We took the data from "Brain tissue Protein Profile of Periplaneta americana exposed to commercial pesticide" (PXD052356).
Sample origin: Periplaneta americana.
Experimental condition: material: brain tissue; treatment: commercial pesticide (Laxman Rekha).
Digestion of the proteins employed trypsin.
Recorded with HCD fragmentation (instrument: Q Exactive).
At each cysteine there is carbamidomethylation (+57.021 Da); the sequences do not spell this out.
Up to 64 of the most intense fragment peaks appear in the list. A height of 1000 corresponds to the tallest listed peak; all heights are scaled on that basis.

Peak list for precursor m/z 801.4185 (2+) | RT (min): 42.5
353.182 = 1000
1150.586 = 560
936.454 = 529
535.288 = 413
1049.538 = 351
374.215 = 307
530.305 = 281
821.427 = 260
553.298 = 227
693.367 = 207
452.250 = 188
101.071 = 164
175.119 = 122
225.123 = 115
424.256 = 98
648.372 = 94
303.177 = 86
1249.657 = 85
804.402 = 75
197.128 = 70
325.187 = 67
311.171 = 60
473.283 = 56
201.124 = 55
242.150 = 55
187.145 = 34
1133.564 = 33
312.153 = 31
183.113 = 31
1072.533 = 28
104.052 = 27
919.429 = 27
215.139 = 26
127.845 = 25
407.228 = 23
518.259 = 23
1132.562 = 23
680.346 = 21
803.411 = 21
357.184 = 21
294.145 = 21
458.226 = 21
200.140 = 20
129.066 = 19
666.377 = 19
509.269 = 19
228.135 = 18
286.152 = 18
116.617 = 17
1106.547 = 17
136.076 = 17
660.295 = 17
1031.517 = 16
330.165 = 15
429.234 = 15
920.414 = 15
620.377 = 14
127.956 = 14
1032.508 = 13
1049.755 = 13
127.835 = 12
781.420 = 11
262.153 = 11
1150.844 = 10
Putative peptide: [-17.0265]-QLQVTLDQYGVAQR
ID confidence: 0.99
Modifications: cyclisation to pyroglutamate on the N-terminus
Chemical formula: C70H112N20O23
Theoretical neutral mass: 1600.8209 Da
Mass error: +1.0 ppm
Precursor neutral mass: 1600.822 Da
Annotation:
m/z 101.07: Q immonium
m/z 136.08: Y immonium
m/z 175.12: y1+
m/z 183.11: VT-H2O internal
m/z 187.15: TL-CO internal
m/z 197.13: a2+
m/z 200.14: QV-CO internal
m/z 201.12: VT internal
m/z 215.14: TL internal
m/z 225.12: b2+
m/z 228.14: QV internal
m/z 242.15: LQ internal
m/z 286.15: y2-NH3+
m/z 303.18: y2+
m/z 312.15: TLD-H2O internal
m/z 325.19: a3+
m/z 330.17: TLD internal
m/z 353.18: b3+
m/z 357.18: y3-NH3+
m/z 374.22: y3+
m/z 424.26: a4+
m/z 429.23: VTLD internal
m/z 452.25: b4+
m/z 458.23: TLDQ internal
m/z 473.28: y4+
m/z 530.31: y5+
m/z 535.29: b5-H2O+
m/z 553.30: b5+
m/z 648.37: b6-H2O+
m/z 666.38: b6+
m/z 693.37: y6+
m/z 804.40: y7-NH3+
m/z 821.43: y7+
m/z 919.43: y8-NH3+
m/z 936.45: y8+
m/z 1032.51: y9-NH3+
m/z 1049.54: y9+
m/z 1072.53: b9+
m/z 1133.56: y10-NH3+
m/z 1150.59: y10+
m/z 1249.66: y11+